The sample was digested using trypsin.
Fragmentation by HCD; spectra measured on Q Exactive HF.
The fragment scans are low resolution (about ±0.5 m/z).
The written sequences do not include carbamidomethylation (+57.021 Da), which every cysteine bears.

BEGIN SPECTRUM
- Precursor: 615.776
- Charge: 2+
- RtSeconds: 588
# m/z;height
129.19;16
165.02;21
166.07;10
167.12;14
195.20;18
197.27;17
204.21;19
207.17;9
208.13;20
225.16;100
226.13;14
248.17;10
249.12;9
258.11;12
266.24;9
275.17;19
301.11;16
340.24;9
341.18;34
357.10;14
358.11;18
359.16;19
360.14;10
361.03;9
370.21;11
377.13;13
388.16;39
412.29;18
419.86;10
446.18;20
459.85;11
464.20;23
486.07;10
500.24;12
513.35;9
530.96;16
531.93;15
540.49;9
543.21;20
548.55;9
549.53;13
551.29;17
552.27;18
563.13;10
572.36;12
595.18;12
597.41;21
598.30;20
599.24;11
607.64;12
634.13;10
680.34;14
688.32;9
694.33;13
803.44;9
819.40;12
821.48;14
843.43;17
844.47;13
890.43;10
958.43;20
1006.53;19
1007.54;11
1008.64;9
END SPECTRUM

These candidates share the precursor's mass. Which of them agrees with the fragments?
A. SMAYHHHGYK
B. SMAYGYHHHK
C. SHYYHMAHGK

Pick C, SHYYHMAHGK. Series b and y, matched ions: 2 for A, 3 for B and 16 for C.

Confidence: 99%
Labelled peaks:
* 225.16 = b2
* 388.16 = b3
* 341.18 = y3
* 204.21 = y2
* 1006.53 = y8
* 412.29 = y4
* 551.29 = b4
* 843.43 = y7
* 129.19 = y1-18
* 680.34 = y6
* 819.40 = b6
* 572.36 = y9^2+
* 1007.54 = y8 isotope
* 370.21 = b3-18
* 890.43 = b7
* 688.32 = b5
* 207.17 = b2-18